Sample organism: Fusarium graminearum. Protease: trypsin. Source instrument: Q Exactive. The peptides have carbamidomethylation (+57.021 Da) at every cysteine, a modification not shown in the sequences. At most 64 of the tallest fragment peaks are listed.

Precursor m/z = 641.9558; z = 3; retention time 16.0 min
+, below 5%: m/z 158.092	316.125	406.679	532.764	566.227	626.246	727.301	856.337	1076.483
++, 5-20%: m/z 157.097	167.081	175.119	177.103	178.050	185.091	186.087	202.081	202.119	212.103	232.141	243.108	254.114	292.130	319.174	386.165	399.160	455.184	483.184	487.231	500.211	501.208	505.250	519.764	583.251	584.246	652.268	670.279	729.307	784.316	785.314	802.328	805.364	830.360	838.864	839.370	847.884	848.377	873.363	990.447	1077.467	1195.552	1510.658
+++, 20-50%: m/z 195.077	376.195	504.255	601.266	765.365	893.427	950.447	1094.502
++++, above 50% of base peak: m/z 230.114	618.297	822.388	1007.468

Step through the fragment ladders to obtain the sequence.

The neutral mass calculated from the precursor m/z 641.9558 and charge 3+ is 1922.846 Da.

Start at 19.018 (water plus a proton) and follow the y series from the C-terminus:
y1 175.119: +156.101 = R
y2 232.141: +57.022 = G
y3 319.174: +87.033 = S
y4 376.195: +57.021 = G
y5 504.255: +128.060 = Q
y6 618.297: +114.042 = N
y7 765.365: +147.068 = F
y8 822.388: +57.023 = G
y9 893.427: +71.039 = A
y10 950.447: +57.020 = G
y11 1007.468: +57.021 = G
y12 1094.502: +87.034 = S
y13 1195.552: +101.050 = T
y? 1510.658: +315.106 = a mass that would fit E + W
The gap from the last y ion to the whole peptide (MH+) is 413.19, which corresponds to an unresolved gap

From the N-terminus, the b series, with one proton (1.007) as its origin:
b2 230.114: +229.107 = a mass that would fit Q + T
b? 830.360: +600.246 = an unresolved gap

Joining the ladders at b 230.114 and y 1510.658: 184.09 = a mass that would fit P + S

From these steps alone: <gap 229.107><gap 184.09><gap 315.106>TSGGAGFNQGSGR.

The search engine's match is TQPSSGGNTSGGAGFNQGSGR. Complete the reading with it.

229.107: TQ, 229.106 by calculation
184.09: PS, 184.085 by calculation
315.106: SGGN, 315.118 by calculation
Total: 1922.847 Da calculated, 1922.846 Da from the precursor.

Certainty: 99%
Fragment matches:
| m/z | ion |
|---|---|
| 157.097 | PS-CO internal |
| 158.092 | y(1)-NH3 |
| 167.081 | PS-H2O internal |
| 175.119 | y(1) |
| 185.091 | PS internal |
| 186.087 | QG internal |
| 202.081 | SGG internal |
| 202.119 | a(2) |
| 212.103 | b(2)-H2O |
| 230.114 | b(2) |
| 232.141 | y(2) |
| 243.108 | NQ internal |
| 316.125 | SGGN internal |
| 319.174 | y(3) |
| 376.195 | y(4) |
| 386.165 | PSSGG internal |
| 487.231 | y(5)-NH3 |
| 500.211 | PSSGGN internal |
| 504.255 | y(5) |
| 601.266 | y(6)-NH3 |
| 618.297 | y(6) |
| 765.365 | y(7) |
| 805.364 | y(8)-NH3 |
| 822.388 | y(8) |
| 830.360 | b(9) |
| 839.370 | y(19)-NH3++ |
| 847.884 | y(19)++ |
| 893.427 | y(9) |
| 950.447 | y(10) |
| 990.447 | y(11)-NH3 |
| 1007.468 | y(11) |
| 1076.483 | y(12)-H2O |
| 1077.467 | y(12)-NH3 |
| 1094.502 | y(12) |
| 1195.552 | y(13) |
| 1510.658 | y(17) |